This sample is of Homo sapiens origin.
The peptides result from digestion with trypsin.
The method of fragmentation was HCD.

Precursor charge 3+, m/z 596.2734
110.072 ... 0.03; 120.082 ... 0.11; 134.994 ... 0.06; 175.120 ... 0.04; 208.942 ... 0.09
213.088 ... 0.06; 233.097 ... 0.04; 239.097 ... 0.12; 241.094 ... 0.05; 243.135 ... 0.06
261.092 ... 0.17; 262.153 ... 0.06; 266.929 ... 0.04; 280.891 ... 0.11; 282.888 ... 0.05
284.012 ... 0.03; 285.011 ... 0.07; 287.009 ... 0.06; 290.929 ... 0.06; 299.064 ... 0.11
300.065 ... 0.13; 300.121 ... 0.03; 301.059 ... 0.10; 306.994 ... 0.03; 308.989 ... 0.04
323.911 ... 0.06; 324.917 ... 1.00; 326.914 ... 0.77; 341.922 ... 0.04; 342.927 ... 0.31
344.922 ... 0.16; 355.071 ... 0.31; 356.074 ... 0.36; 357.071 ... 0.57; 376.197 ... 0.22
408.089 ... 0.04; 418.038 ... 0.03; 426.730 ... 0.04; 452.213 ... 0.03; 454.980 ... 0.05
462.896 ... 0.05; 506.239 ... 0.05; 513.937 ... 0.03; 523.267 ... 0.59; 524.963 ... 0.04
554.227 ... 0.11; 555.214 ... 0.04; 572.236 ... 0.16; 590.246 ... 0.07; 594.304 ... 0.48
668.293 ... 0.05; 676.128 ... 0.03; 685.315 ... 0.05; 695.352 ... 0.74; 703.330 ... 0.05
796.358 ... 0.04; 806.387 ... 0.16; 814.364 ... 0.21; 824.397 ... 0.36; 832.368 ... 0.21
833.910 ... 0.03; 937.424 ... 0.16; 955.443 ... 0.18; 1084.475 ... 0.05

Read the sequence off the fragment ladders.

Precursor (3+) at m/z 596.2734: neutral mass 1785.798 Da.

y series, C-terminal residue first, counted from water plus a proton (19.018):
y1 175.120: +156.102 = R
y2 262.153: +87.033 = S
y3 376.197: +114.044 = N
y4 523.267: +147.070 = F
y5 594.304: +71.037 = A
y6 695.352: +101.048 = T
y7 824.397: +129.045 = E
y8 955.443: +131.046 = M
y9 1084.475: +129.032 = E
Subtract the last y ion from the whole peptide (MH+): 702.33 = an unassigned stretch

The b ladder begins at 1.007 (a proton) and is read from the N-terminus:
b(n) 590.246: +589.239 = an unassigned stretch
b(n) 703.330: +113.084 = L/I
b(n) 832.368: +129.038 = E

So far the sequence reads (589.239 Da)LEMETAFNSR, with masses in place of the unread parts. Any L could be I.

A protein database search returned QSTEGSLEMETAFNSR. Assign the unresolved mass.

QSTEGS weighs 589.234, for the gap of 589.239.
The peptide's calculated mass is 1785.784 Da.

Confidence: 99%
Marked peaks:
695.352	y(6)
523.267	y(4)
594.304	y(5)
824.397	y(7)
376.197	y(3)
814.364	b(8)-H2O
832.368	b(8)
955.443	y(8)
261.092	int(EM)
806.387	y(7)-H2O
937.424	y(8)-H2O
572.236	b(6)-H2O
120.082	immonium F
590.246	b(6)
243.135	int(LE)
262.153	y(2)
1084.475	y(9)
506.239	y(4)-NH3
703.330	b(7)
685.315	b(7)-H2O
175.120	y(1)
233.097	int(EM-CO)
300.121	b(3)-NH3